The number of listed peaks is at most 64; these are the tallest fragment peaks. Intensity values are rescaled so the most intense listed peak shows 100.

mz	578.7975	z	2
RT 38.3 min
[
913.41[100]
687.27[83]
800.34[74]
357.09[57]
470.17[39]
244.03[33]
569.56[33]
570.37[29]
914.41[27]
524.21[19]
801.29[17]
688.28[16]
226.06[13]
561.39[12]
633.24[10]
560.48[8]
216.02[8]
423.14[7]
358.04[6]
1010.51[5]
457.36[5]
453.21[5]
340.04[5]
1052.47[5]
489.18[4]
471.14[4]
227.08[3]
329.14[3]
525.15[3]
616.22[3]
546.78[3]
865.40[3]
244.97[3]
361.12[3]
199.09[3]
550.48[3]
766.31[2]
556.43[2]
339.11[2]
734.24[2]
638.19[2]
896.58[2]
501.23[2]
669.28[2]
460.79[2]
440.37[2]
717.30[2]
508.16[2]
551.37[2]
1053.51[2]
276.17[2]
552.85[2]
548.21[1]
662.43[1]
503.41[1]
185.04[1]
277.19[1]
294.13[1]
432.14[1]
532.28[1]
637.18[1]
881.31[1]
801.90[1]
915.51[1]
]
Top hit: NELLYTFEK
Confidence in the match: 99%
PTMs: none
Elemental formula: C54H81N11O17
Bond coverage: 6 of 8
Measured neutral mass: 1155.580 Da
Peptide ends: one end was not made by the enzyme
Ions assigned: a2 at 216.02; b2-H2O at 226.06; b2 at 244.03; a3 at 329.14; b3-H2O at 339.11; b3-NH3 at 340.04; b3 at 357.09; b3 13C at 358.04; y3 at 423.14; b4-NH3 at 453.21; y7 2+ at 457.36; b4 at 470.17; b4 13C at 471.14; y4 at 524.21; y4 13C at 525.15; precursor-H2O 2+ at 569.56; b5-NH3 at 616.22; b5 at 633.24; y5 at 687.27; y5 13C at 688.28; b6 at 734.24; y6 at 800.34; y6 13C at 801.29; y7 at 913.41; y7 13C at 914.41; b8 at 1010.51

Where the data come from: Sample conditions: run type: standard; material: synthetic tryptic peptide pool. Recorded with CID fragmentation (instrument: Orbitrap Fusion ETD). Expect fragment mass errors of up to 0.5 m/z. Source: synthetic peptides.